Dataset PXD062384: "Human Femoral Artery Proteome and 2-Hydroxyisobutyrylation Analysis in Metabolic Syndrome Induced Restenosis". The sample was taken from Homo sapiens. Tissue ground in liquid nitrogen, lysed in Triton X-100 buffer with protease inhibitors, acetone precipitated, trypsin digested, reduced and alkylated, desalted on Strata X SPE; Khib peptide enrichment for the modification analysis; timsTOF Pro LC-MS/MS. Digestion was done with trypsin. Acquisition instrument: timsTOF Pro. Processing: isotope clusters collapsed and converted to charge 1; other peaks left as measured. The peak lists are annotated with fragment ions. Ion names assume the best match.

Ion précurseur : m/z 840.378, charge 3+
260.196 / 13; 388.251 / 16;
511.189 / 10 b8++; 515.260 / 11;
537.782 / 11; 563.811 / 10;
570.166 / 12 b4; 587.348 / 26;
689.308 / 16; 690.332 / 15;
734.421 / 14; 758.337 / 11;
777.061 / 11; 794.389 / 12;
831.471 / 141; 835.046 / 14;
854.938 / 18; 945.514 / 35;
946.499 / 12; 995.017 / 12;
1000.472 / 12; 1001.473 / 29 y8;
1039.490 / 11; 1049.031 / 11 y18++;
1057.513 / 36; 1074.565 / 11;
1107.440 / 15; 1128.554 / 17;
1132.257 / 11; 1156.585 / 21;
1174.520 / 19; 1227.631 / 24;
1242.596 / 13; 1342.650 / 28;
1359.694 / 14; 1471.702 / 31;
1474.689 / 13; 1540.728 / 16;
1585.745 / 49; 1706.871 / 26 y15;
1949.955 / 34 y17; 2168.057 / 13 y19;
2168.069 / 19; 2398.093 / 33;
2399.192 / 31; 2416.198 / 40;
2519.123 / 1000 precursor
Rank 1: C[Cysteinyl]EAFGWHAIIVDGHSVEELC[Carbamidomethyl]K
Posterior probability: 40%
Not ruled out: something else - 60%
Precursor neutral mass: 2518.112 Da